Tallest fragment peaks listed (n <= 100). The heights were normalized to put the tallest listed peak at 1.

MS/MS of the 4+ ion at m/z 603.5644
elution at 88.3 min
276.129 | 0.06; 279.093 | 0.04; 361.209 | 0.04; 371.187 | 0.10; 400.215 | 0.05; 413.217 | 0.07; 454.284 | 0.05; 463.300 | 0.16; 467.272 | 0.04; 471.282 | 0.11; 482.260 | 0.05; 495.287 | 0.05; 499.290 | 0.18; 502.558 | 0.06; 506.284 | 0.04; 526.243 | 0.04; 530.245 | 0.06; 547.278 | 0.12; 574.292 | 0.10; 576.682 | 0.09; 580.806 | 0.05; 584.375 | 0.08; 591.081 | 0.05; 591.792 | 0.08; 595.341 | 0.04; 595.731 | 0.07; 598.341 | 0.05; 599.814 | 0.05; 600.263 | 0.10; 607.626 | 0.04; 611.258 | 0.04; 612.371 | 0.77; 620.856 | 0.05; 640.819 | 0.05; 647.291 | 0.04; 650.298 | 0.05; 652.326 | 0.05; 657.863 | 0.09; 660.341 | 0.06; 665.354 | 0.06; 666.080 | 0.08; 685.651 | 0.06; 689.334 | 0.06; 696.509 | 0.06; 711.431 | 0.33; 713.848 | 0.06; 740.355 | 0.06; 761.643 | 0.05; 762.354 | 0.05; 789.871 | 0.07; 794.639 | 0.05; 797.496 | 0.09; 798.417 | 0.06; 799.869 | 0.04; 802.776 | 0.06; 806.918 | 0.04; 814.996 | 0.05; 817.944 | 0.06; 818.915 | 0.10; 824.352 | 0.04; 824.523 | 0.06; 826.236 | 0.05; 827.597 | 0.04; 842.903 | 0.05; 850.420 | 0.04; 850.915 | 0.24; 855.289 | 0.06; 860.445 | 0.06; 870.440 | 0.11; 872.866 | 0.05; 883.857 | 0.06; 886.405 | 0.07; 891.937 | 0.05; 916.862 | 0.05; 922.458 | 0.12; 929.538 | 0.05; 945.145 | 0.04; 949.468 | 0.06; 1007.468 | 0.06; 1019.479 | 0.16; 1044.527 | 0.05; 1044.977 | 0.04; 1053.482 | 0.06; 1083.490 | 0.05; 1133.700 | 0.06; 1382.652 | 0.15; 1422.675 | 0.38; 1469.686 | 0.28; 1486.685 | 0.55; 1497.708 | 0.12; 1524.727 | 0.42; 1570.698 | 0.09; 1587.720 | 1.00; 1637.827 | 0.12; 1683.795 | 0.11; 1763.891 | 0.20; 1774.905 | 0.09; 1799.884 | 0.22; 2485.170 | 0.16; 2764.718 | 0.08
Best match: KGDVVIVLTGW[+3.9949]RPGSGFTNTM[+15.9949]R (0.25); else KGDVVIVLTGW[+3.9949]RP[+15.9949]GSGFTNTMR (0.15); else none of these (0.60)
The peaks do not settle the modification site.
Matched peaks for the first candidate:
- b4, 400.22
- b9-H2O(2+), 454.28
- b5-NH3, 482.26
- b5, 499.29
- y5-CH4SO, 574.29
- a6, 584.38
- b6-NH3, 595.34
- b6, 612.37
- b7, 711.43
- y15-CH4SO(2+), 818.92
- b8, 824.52
- y15(2+), 850.92
- y16-NH3(2+), 891.94
- y10, 1083.49
- y13-NH3, 1469.69
- y13, 1486.69
- y14-NH3, 1570.70
- y14, 1587.72
- y15-NH3, 1683.80
- y16, 1799.88

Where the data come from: Derived from Homo sapiens. The sample: material: esophageal biopsy. Cleavage enzyme: trypsin. Source instrument: timsTOF Pro 2.